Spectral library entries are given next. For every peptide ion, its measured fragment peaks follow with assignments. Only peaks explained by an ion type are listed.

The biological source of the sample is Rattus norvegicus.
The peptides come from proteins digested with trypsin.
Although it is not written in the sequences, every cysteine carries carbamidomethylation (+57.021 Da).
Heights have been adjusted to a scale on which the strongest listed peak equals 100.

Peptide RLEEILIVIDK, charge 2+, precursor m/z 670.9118
129.102 46.8 [y1-H2O]; 130.086 41.9 [y1-NH3]; 147.113 63.0 [y1]; 229.118 4.2 [internal ID]; 244.129 12.9 [y2-H2O]; 245.113 12.5 [y2-NH3];
262.140 88.9 [y2]; 375.224 27.6 [y3]; 377.727 8.8 [b6^2]; 399.235 7.3 [b3]; 474.292 14.5 [y4]; 511.251 8.3 [b4-NH3];
528.279 16.6 [b4]; 641.362 39.4 [b5]; 726.449 16.3 [a6]; 737.418 10.4 [b6-NH3]; 754.446 91.5 [b6]; 839.535 37.8 [a7];
867.530 100.0 [b7]; 938.603 36.5 [a8]; 966.599 57.8 [b8]; 1051.685 18.4 [a9]; 1079.683 10.4 [b9]; 1194.709 16.0 [b10]
Est. probability: 99%

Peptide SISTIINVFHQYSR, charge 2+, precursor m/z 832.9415
110.072 12.9 [imm. H]; 120.081 2.8 [imm. F]; 161.092 3.8 [internal ST-CO]; 171.076 10.8 [internal ST-H2O]; 173.129 100.0 [a2]; 175.119 8.7 [y1];
186.124 3.9 [internal NV-CO]; 187.145 5.7 [internal TI-CO]; 189.087 6.5 [internal ST]; 201.123 55.4 [b2]; 214.118 3.1 [internal NV]; 215.139 4.3 [internal TI];
228.134 6.5 [internal IN]; 245.124 3.3 [y2-NH3]; 262.151 6.1 [y2]; 266.125 5.4 [internal HQ]; 270.145 13.8 [b3-H2O]; 284.160 18.3 [internal IST-H2O];
285.135 7.9 [internal FH]; 288.156 7.1 [b3]; 302.172 5.7 [internal IST]; 327.203 3.6 [internal INV]; 341.218 3.2 [internal IIN]; 371.193 34.4 [b4-H2O];
389.204 5.3 [b4]; 413.193 5.4 [internal FHQ]; 415.255 3.0 [internal ISTI]; 425.214 6.9 [y3]; 484.276 9.3 [b5-H2O]; 502.288 2.7 [b5];
553.274 11.1 [y4]; 582.301 4.1 [y9^2]; 673.305 4.0 [y5-NH3]; 690.332 20.2 [y5]; 837.400 28.5 [y6]; 936.467 13.8 [y7];
1033.488 5.5 [y8-NH3]; 1050.511 34.5 [y8]; 1163.596 36.9 [y9]; 1276.682 8.0 [y10]; 1377.722 4.7 [y11]; 1464.760 7.5 [y12];
1465.759 11.5 [y12 13C]
Est. probability: 99%